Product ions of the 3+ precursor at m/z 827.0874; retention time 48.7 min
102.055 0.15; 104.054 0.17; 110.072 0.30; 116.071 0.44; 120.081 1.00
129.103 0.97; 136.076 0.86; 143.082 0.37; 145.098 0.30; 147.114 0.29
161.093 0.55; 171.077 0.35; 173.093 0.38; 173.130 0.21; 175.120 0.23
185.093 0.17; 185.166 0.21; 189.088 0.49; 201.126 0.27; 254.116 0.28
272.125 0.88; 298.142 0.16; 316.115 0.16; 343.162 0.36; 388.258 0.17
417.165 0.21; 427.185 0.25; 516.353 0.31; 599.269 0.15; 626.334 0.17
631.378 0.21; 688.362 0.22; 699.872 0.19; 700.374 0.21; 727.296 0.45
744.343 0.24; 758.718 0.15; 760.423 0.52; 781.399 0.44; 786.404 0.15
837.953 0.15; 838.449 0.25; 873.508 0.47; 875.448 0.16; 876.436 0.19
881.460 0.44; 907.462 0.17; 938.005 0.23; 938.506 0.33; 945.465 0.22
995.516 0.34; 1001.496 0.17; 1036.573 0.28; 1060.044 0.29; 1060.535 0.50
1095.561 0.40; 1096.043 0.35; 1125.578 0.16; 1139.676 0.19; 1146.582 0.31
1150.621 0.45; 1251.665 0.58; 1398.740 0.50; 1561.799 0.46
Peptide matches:
  STTAEDLSIYFTNYIEDKLQK: about even, 50%
  STTAEDISIYFTNYIEDKLQK: about even, 50%
Precursor neutral mass: 2478.240 Da
Marked peaks, assuming the first:
102.055 0.15 (Imm-E); 104.054 0.17 (unknown); 110.072 0.30 (unknown); 116.071 0.44 (unknown); 120.081 1.00 (Imm-F)
129.103 0.97 (y1-18); 136.076 0.86 (Imm-Y); 143.082 0.37 (unknown); 145.098 0.30 (internal TA-28); 147.114 0.29 (y1)
161.093 0.55 (a2); 171.077 0.35 (b2-18); 173.093 0.38 (internal TA); 173.130 0.21 (internal LS-28); 175.120 0.23 (unknown)
185.093 0.17 (unknown); 185.166 0.21 (unknown); 189.088 0.49 (b2); 201.126 0.27 (internal LS); 254.116 0.28 (unknown)
272.125 0.88 (b3-18); 298.142 0.16 (unknown); 316.115 0.16 (internal AED); 343.162 0.36 (b4-18); 388.258 0.17 (y3)
417.165 0.21 (internal TAED); 427.185 0.25 (unknown); 516.353 0.31 (y4); 599.269 0.15 (unknown); 626.334 0.17 (y10^2+)
631.378 0.21 (y5); 688.362 0.22 (unknown); 699.872 0.19 (y11^2+); 700.374 0.21 (y11^2+ iso1); 727.296 0.45 (unknown)
744.343 0.24 (unknown); 758.718 0.15 (unknown); 760.423 0.52 (y6); 781.399 0.44 (y12^2+); 786.404 0.15 (unknown)
837.953 0.15 (y13^2+); 838.449 0.25 (y13^2+ iso1); 873.508 0.47 (y7); 875.448 0.16 (unknown); 876.436 0.19 (unknown)
881.460 0.44 (y14^2+); 907.462 0.17 (unknown); 938.005 0.23 (y15^2+); 938.506 0.33 (y15^2+ iso1); 945.465 0.22 (unknown)
995.516 0.34 (y16^2+); 1001.496 0.17 (unknown); 1036.573 0.28 (y8); 1060.044 0.29 (y17^2+); 1060.535 0.50 (unknown)
1095.561 0.40 (y18^2+); 1096.043 0.35 (unknown); 1125.578 0.16 (unknown); 1139.676 0.19 (unknown); 1146.582 0.31 (unknown)
1150.621 0.45 (y9); 1251.665 0.58 (y10); 1398.740 0.50 (y11); 1561.799 0.46 (y12)

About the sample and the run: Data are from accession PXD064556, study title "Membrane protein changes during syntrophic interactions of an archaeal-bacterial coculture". Species in the dataset: Nitratidesulfovibrio vulgaris str. Hildenborough and Methanococcus maripaludis S2. Stationary-phase cells pelleted, washed, sonicated in Tris; 100 µg protein reduced, alkylated and trypsin-digested by protein aggregation capture; peptides analysed by EASY nanoLC1000 with Orbitrap Exploris 480 MS/MS, label-free. Sample conditions: material: whole cells; medium: CCMA medium, anaerobic, 37 °C; time: stationary phase. Protease: trypsin. The instrument was Orbitrap Exploris 480, and the fragmentation method was HCD.